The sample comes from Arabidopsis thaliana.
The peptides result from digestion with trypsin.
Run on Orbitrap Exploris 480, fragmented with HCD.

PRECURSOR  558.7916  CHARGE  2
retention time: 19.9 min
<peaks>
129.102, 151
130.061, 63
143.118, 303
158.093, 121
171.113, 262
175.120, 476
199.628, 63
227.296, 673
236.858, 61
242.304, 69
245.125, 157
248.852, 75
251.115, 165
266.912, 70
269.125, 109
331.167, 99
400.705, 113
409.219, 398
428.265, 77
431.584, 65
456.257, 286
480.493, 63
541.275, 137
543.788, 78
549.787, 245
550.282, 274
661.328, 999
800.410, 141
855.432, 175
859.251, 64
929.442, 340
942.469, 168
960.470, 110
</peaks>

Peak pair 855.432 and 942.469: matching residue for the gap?
Gap 87.037: serine (S), residue mass 87.032.

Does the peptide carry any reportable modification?
No, there is none to report.

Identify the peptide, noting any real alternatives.
1. AVERPGSSASR, probability 98%

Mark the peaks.
143.118 a2, 158.093 y1-NH3, 171.113 b2, 175.120 y1, 245.125 y2-NH3, 331.167 y7(2+), 400.705 y8-NH3(2+), 409.219 y8(2+), 428.265 a4, 456.257 b4, 549.787 precursor-H2O(2+), 550.282 precursor-NH3(2+), 661.328 y7, 800.410 y8-NH3, 855.432 b9, 929.442 y9-NH3, 942.469 b10

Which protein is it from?
Eukaryotic translation initiation factor 4B2 (EIF4B2, Q9SAD7), residues 469 to 479; the same sequence is also encoded elsewhere (other genes: 1).

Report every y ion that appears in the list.
y1, y7 and y8.

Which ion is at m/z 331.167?
The peak at m/z 331.167 is the ion y7(2+), which here means the last 7 residues (PGSSASR), charge 2+.

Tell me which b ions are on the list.
b2, b4, b9 and b10.